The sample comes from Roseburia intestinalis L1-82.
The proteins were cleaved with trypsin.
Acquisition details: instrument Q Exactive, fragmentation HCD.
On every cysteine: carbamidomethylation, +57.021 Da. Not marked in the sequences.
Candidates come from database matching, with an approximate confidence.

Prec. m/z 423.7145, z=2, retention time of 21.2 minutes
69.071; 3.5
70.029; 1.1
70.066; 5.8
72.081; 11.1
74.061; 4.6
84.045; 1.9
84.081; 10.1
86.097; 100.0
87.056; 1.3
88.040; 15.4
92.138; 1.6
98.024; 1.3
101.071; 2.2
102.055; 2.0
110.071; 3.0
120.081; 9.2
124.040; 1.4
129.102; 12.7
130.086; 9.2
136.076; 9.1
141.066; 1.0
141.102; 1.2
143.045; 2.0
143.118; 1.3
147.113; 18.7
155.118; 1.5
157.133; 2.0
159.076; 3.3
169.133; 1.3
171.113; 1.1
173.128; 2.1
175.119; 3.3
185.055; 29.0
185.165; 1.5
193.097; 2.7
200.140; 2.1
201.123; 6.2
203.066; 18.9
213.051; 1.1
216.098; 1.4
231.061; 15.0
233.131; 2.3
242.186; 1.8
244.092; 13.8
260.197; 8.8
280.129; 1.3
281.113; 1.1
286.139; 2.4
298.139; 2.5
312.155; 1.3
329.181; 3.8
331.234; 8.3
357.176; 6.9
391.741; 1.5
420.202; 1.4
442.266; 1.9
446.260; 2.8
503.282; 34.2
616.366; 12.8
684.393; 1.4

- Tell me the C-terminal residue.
  Lysine, symbol K.

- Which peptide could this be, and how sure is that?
  DDIGDALK (0.99)

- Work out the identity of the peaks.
  - 147.113: y1
- 260.197: y2
- 331.234: y3
- 446.260: y4
- 503.282: y5
- 616.366: y6
- 231.061: b2
- 129.102: y1-H2O
- 130.086: y1-NH3
- 242.186: y2-H2O
- 213.051: b2-H2O
- 88.040: a1
- 203.066: a2
- 143.118: int. IG-CO
- 171.113: int. IG
- 244.092: int. GDA
- 286.139: int. DIG
- 357.176: int. IGDA
- 84.081: Imm-K-NH3
- 86.097: Imm-L/I

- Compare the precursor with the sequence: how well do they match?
  The m/z calculates to 423.7138, so the error is +1.6 ppm.

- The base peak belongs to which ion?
  m/z: 86.097 | Ion: Imm-L/I | Description: the immonium ion of leucine or isoleucine

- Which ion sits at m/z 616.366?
  The peak at m/z 616.366 belongs to y6, i.e. the last 6 residues (IGDALK), charge 1+.

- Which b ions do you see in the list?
  b2.